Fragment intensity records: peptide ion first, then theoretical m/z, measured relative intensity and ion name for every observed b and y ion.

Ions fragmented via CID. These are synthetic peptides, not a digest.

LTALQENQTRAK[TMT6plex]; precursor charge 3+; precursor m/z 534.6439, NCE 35
215.139 6 b2+
286.176 5 b3+
302.211 3 y3++
352.734 8 y4++
376.276 3 y1+
399.260 6 b4+
416.764 5 y5++
447.313 6 y2+
473.785 16 y6++
527.319 5 b5+
538.307 2 y7++
578.309 3 b10++
602.336 75 y8++
603.414 17 y3+
613.828 2 b11++
656.361 3 b6+
658.878 38 y9++
694.396 100 y10++
744.920 10 y11++

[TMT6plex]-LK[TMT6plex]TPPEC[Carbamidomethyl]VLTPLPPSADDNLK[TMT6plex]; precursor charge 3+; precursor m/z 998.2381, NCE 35
376.276 6 y1+
544.793 2 y8++
593.319 55 y9++
603.403 6 y3+
642.873 6 b7++
692.407 13 b8++
698.388 19 y11++
700.512 2 b2+
718.430 2 y4+
748.912 28 y12++
799.473 100 b10++
801.560 6 b3+
833.457 4 y5+
847.999 4 b11++
898.613 4 b4+
904.494 77 y6+
935.003 26 y15++
953.068 11 b13++
1088.578 6 y8+
1147.101 2 y19++
1185.631 51 y9+
1298.715 4 y10+
1309.219 4 b20++
1383.807 4 b8+
1395.768 45 y11+
1496.891 9 b9+
1597.939 13 b10+
1609.900 2 y13+
1808.076 6 b12+

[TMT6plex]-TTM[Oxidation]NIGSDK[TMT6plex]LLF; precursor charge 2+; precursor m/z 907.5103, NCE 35
711.887 17 b9++
742.405 33 y11++
749.512 83 y4+
768.429 33 b10++
806.428 17 b5+
824.971 100 b11++
863.449 8 b6+
1008.593 33 y7+
1065.508 50 b8+
1235.720 8 y9+

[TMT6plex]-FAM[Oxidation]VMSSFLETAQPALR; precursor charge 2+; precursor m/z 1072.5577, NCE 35
377.239 67 b1+
448.276 100 b2+
456.293 100 y4+
655.389 33 y6+
694.380 33 b4+
756.436 100 y7+
825.420 33 b5+
848.923 33 y15++
884.442 100 y16++
885.479 67 y8+
998.563 100 y9+
999.484 67 b7+
1145.631 67 y10+
1146.552 67 b8+
1232.663 67 y11+
1319.695 100 y12+
1388.679 33 b10+
1450.736 67 y13+
1549.804 33 y14+

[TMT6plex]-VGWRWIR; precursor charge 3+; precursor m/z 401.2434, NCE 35
144.605 2 y2++
175.119 47 y1+
237.645 3 y3++
288.203 26 y2+
315.695 4 y4++
329.239 19 b1+
364.724 100 b4++
386.260 56 b2+
408.735 2 y5++
437.246 18 y6++
457.764 58 b5++
474.282 82 y3+
514.306 82 b6++
572.339 30 b3+
728.440 1 b4+
873.484 1 y6+
914.520 1 b5+

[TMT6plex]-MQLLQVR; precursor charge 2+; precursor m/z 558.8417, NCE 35
175.119 22 y1+
258.169 1 y4++
274.187 6 y2+
361.211 25 b1+
378.740 3 y6++
402.246 8 y3+
489.269 42 b2+
515.330 25 y4+
602.353 91 b3+
628.414 27 y5+
715.437 71 b4+
756.473 44 y6+
843.496 100 b5+
942.564 44 b6+

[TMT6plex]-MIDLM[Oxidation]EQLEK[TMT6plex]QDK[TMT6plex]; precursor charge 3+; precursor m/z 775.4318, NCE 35
376.276 100 y1+
488.813 50 y4++
589.322 75 b3+
738.427 25 y8++
868.487 50 y10++
975.010 100 b12++
982.542 25 y12++

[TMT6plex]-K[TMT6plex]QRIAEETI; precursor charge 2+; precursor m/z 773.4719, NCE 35
492.840 5 b4++
528.358 9 b5++
587.428 10 b1+
592.879 75 b6++
657.401 100 b7++
675.356 1 y6+
707.925 50 b8++
715.487 5 b2+
831.457 4 y7+
871.588 2 b3+
959.516 8 y8+
984.672 1 b4+
1055.709 1 b5+
1184.752 2 b6+
1313.794 2 b7+

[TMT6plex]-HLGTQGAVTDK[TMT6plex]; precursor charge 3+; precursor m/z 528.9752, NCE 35
246.155 1 y2++
296.679 3 y3++
346.213 2 y4++
367.229 1 b1+
376.276 13 y1+
381.732 2 y5++
383.724 8 b5++
410.242 1 y6++
412.235 16 b6++
447.753 60 b7++
474.272 4 y7++
480.313 3 b2+
491.303 27 y2+
497.288 100 b8++
537.335 2 b3+
547.811 19 b9++
592.350 60 y3+
605.325 8 b10++
609.848 2 y10++
638.382 3 b4+
691.419 19 y4+
762.456 2 y5+
766.441 2 b5+
819.477 4 y6+
894.500 3 b7+

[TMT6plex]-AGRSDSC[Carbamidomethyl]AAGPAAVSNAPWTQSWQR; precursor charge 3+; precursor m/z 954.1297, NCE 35
303.178 1 y2+
358.698 15 b5++
402.214 1 b6++
482.229 2 b7++
489.257 3 y3+
514.330 1 b3+
517.748 4 b8++
544.767 8 y8++
553.267 8 b9++
576.289 9 y4+
580.286 2 y9++
581.777 16 b10++
601.362 1 b4+
630.304 10 b11++
665.822 49 b12++
680.823 1 y11++
701.341 78 b13++
704.347 8 y5+
716.389 10 b5+
750.875 57 b14++
765.876 2 y13++
794.391 22 b15++
801.395 1 y14++
803.421 3 b6+
805.395 15 y6+
849.921 4 y15++
851.412 46 b16++
878.432 7 y16++
886.931 57 b17++
913.950 3 y17++
935.457 11 b18++
991.474 8 y7+
1028.497 8 b19++
1029.484 2 y19++
1034.489 5 b8+
1073.000 2 y20++
1079.021 4 b20++
1088.527 100 y8+
1105.526 15 b9+
1143.050 7 b21++
1159.564 20 y9+
1162.547 15 b10+
1186.566 5 b22++
1252.080 1 y23++
1273.607 18 y10+
1279.606 4 b23++
1280.591 4 y24++
1330.637 5 b12+
1343.635 18 b24++
1360.639 44 y11+
1401.674 6 b13+
1459.708 14 y12+
1500.743 6 b14+
1530.745 7 y13+
1587.775 2 b15+
1601.782 2 y14+
1698.835 4 y15+
1701.818 3 b16+
1755.856 3 y16+
1772.855 7 b17+

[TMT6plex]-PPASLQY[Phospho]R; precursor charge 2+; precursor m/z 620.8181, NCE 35
175.119 5 y1+
327.223 6 b1+
330.149 3 y4++
373.665 2 y5++
409.184 1 y6++
418.149 12 y2+
424.276 3 b2+
457.710 4 y7++
495.313 58 b3+
546.207 21 y3+
582.345 52 b4+
659.291 21 y4+
695.429 51 b5+
746.323 54 y5+
817.360 35 y6+
823.488 78 b6+
914.413 100 y7+
1066.517 66 b7+

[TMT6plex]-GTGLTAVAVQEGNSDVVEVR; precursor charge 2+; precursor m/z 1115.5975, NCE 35
388.239 4 b2+
403.230 7 y3+
445.261 15 b3+
502.298 10 y4+
552.270 3 y10++
558.345 41 b4+
601.367 65 y5+
616.299 6 y11++
659.393 31 b5+
701.352 4 y13++
716.394 10 y6+
730.430 68 b6+
786.405 3 y15++
803.426 9 y7+
829.498 76 b7+
893.471 4 y17++
900.535 100 b8+
917.469 6 y8+
921.981 1 y18++
972.505 6 y19++
974.490 53 y9+
999.604 71 b9+
1103.533 13 y10+
1127.662 21 b10+
1231.591 38 y11+
1256.705 38 b11+
1313.726 7 b12+
1330.660 43 y12+
1401.697 99 y13+
1427.769 10 b13+
1500.765 41 y14+
1514.801 7 b14+
1571.802 35 y15+
1629.828 68 b15+
1672.850 34 y16+
1728.897 10 b16+
1785.934 4 y17+
1827.965 9 b17+
1842.956 15 y18+
1944.003 3 y19+
1957.008 25 b18+

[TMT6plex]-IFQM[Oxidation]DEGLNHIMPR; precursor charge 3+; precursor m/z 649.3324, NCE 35
272.172 33 y2+
327.181 25 y5++
343.254 17 b1+
384.203 17 y6++
403.212 75 y3+
469.255 58 y8++
490.323 17 b2+
516.296 75 y4+
533.777 100 y9++
591.290 17 y10++
618.381 50 b3+
653.355 8 y5+
715.850 50 b10++
765.417 17 b4+
767.398 50 y6+
772.392 67 b11++
837.913 67 b12++
880.482 58 y7+
937.504 17 y8+
1009.486 17 b6+
1066.546 25 y9+
1179.592 8 b8+
1293.635 8 b9+